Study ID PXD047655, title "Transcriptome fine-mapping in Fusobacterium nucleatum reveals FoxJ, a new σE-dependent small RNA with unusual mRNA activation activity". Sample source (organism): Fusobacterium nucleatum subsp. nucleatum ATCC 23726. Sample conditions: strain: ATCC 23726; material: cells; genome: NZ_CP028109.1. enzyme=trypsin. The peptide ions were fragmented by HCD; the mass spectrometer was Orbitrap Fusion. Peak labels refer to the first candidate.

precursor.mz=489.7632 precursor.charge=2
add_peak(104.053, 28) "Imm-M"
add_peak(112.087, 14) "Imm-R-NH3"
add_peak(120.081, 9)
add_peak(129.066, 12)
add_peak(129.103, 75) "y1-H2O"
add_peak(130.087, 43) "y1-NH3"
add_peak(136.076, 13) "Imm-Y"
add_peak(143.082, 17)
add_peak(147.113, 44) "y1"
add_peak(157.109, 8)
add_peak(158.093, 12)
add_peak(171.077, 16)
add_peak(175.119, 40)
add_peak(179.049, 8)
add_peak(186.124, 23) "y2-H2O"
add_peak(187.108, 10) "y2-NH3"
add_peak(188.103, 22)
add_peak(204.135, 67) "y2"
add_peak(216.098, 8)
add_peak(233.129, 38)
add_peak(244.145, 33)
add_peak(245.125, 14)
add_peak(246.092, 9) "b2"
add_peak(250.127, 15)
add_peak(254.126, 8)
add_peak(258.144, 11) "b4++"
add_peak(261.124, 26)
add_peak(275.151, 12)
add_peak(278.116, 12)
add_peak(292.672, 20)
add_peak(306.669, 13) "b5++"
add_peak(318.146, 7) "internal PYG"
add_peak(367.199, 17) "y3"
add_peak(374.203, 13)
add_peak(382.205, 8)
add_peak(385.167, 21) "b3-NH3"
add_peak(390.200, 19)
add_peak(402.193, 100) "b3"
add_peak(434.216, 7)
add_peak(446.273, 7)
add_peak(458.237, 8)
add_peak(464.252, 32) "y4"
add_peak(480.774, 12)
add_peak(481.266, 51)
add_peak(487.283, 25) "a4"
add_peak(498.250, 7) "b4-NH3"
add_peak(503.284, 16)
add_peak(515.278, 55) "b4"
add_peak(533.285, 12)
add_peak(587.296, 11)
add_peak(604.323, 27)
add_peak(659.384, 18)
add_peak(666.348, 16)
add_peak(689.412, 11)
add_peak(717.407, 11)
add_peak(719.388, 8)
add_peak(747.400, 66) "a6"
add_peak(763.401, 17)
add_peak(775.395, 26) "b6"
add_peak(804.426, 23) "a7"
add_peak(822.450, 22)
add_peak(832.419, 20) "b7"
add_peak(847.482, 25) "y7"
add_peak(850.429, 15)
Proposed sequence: MNRIPYGK
Confidence: confident, 99%
Modifications: none; Chemical formula: C43H71N13O11S; Mass error: +0.2 ppm; Bonds covered: 7 of 7; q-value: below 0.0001; Measured neutral mass: 977.512 Da
Likely co-fragmented peptide: RYNVAISR, 2+, precursor 489.78. Ions: 175.119 [y1] | 434.216 [b3] | 446.273 [y4] | 533.285 [b4] | 604.323 [b5] | 659.384 [y6] | 717.407 [b6] | 822.450 [y7]